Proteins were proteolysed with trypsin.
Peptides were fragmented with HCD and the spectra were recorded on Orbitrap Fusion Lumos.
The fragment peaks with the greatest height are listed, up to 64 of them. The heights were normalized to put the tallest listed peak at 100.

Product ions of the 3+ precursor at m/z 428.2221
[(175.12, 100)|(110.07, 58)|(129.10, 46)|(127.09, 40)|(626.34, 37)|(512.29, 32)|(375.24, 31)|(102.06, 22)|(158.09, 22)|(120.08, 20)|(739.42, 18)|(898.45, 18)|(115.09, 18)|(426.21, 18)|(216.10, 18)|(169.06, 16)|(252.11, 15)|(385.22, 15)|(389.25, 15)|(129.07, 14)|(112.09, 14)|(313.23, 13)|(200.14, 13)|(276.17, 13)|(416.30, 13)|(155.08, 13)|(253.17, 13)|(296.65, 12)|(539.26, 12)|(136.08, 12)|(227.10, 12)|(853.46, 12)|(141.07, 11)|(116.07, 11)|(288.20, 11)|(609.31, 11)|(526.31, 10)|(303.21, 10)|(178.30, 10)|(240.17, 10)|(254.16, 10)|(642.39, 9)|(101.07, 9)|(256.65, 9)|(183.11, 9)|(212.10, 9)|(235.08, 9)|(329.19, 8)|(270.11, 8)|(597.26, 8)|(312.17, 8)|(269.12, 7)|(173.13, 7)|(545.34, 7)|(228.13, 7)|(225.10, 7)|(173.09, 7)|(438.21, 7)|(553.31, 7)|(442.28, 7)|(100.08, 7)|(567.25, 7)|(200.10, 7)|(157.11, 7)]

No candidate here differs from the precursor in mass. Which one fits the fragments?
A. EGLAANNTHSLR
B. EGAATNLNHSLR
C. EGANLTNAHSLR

B, peptide EGAATNLNHSLR.

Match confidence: 99%
Fragment assignments:
175.12: y1
288.20: y2
375.24: y3
512.29: y4
256.65: y4 2+
626.34: y5
739.42: y6
853.46: y7
157.11: y1-H2O
158.09: y1-NH3
609.31: y5-NH3
169.06: b2-H2O
102.06: a1
200.10: int(GAA)
110.07: immonium H
112.09: immonium R-NH3